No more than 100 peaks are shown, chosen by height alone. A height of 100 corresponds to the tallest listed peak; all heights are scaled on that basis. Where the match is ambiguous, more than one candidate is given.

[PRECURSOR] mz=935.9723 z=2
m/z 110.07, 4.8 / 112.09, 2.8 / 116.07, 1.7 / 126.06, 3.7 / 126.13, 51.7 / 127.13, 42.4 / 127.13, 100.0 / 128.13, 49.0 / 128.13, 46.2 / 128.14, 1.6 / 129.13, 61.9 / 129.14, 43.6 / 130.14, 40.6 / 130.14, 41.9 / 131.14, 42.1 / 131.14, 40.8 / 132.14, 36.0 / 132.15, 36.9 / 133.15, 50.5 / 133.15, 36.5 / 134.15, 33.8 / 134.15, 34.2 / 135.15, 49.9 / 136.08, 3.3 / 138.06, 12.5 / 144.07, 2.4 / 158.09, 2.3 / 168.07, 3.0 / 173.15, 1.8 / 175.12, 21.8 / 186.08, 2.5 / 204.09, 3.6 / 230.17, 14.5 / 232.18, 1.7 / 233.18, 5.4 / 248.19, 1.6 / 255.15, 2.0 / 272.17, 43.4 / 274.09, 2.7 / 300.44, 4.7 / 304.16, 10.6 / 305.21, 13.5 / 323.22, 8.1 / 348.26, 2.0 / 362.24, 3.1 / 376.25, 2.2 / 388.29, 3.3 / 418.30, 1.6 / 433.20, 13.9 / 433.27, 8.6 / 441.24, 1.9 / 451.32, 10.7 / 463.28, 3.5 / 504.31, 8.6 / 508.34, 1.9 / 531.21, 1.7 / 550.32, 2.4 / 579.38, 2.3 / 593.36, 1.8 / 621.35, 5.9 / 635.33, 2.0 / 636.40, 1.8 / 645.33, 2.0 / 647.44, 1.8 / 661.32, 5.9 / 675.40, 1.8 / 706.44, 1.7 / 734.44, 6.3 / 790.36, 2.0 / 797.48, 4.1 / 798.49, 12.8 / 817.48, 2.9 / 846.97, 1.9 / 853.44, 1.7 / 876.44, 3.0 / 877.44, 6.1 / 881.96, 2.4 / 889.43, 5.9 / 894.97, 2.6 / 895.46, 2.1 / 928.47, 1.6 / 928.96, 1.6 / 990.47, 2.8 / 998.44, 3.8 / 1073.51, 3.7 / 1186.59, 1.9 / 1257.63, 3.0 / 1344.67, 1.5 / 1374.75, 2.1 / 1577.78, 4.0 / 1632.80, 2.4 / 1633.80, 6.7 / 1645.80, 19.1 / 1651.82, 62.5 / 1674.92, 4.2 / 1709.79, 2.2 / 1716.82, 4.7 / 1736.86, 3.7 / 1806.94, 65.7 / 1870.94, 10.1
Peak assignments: y1 +R = 175.12 | y2 +E = 304.16 | y3 +E = 433.20 | y5 +LD = 661.32 | y6 +E = 790.36 | y7 +V = 889.43 | y8 +T = 990.47 | b1 +[TMTpro]-G = 362.24 | b2 +T = 463.28 | b3 +S = 550.32 | b4 +A = 621.35 | b5 +L = 734.44 | y1-NH3 = 158.09 | y4-NH3 = 531.21 | y9-CH4SO = 1073.51 | y10-CH4SO = 1186.59 | y11-CH4SO = 1257.63 | y12-CH4SO = 1344.67 | b6-CH4SO = 817.48 | b11-CH4SO = 1374.75 | a4 = 593.36 | a5 = 706.44 | precursor = 1870.94 | immonium R-NH3 = 112.09 | whole tag = 305.21 | tag reporter = 126.13 | tag reporter = 127.13 | tag reporter = 127.13 | tag reporter = 128.13 | tag reporter = 128.13 | tag reporter = 128.14 | tag reporter = 129.13 | tag reporter = 129.14 | tag reporter = 130.14 | tag reporter = 130.14 | tag reporter = 131.14 | tag reporter = 131.14 | tag reporter = 132.14 | tag reporter = 132.15 | tag reporter = 133.15 | tag reporter = 133.15 | tag reporter = 134.15 | tag reporter = 134.15 | tag reporter = 135.15
Candidates, best first:
1. [TMTpro]-GTSALM[Oxidation]TVELDEER (99%)
PTMs: a TMTpro tag on the N-terminus and oxidation on M6 | Theoretical neutral mass: 1869.9314 Da | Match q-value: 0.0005 | Protein match: Supervillin (SVIL, O95425) | Protein positions: 1827-1840 | Taxon: Homo sapiens | Observed mass: 1869.930 Da

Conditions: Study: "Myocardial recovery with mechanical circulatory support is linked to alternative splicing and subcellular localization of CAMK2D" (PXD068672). organism=Homo sapiens. Sample conditions: material: left ventricular myocardium. The digestion used trypsin. The instrument was Q Exactive HF-X. Peaks come from MaxQuant's processed lists, in which most multiply charged fragments are given as 1+.